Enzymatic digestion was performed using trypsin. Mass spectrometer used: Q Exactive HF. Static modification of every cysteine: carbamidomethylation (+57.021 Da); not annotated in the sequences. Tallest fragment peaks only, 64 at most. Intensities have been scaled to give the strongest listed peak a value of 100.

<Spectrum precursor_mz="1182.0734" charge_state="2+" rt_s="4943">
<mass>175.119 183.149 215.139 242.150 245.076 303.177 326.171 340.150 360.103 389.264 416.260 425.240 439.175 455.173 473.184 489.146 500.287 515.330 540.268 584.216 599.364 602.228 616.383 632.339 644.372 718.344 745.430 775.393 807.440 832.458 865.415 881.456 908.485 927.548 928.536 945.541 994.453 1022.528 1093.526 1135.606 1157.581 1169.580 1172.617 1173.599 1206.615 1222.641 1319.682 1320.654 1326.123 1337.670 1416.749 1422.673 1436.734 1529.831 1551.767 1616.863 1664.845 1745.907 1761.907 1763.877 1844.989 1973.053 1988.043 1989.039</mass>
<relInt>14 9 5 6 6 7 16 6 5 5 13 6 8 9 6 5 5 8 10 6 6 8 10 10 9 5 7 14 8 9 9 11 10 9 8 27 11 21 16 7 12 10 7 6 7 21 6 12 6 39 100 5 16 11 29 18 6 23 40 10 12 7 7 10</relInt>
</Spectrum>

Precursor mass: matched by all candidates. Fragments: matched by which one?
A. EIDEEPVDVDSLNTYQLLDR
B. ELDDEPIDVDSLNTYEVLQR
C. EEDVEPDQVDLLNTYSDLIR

Option: B; peptide: ELDDEPIDVDSLNTYEVLQR. Looking at matched b and y ions, we get 10 for A, 18 for B and 6 for C.

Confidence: probable, 90%
Peak assignments: [(1761.91, "y(15)"), (1337.67, "y(11)"), (1551.77, "y(13)"), (1022.53, "y(8)"), (1222.64, "y(10)"), (1436.73, "y(12)"), (326.17, "int(PID)"), (175.12, "y(1)"), (416.26, "y(3)"), (1320.65, "y(11)-NH3"), (881.46, "y(15)++"), (908.49, "y(7)"), (540.27, "int(PIDVD)"), (644.37, "y(5)"), (455.17, "b(4)-H2O"), (807.44, "y(6)"), (515.33, "y(4)"), (602.23, "b(5)"), (1135.61, "y(9)"), (303.18, "y(2)"), (1664.85, "y(14)"), (340.15, "b(3)-H2O"), (242.15, "int(LQ)"), (584.22, "b(5)-H2O"), (425.24, "int(PIDV)"), (245.08, "int(DE)"), (473.18, "b(4)"), (360.10, "int(DDE)"), (215.14, "a(2)")]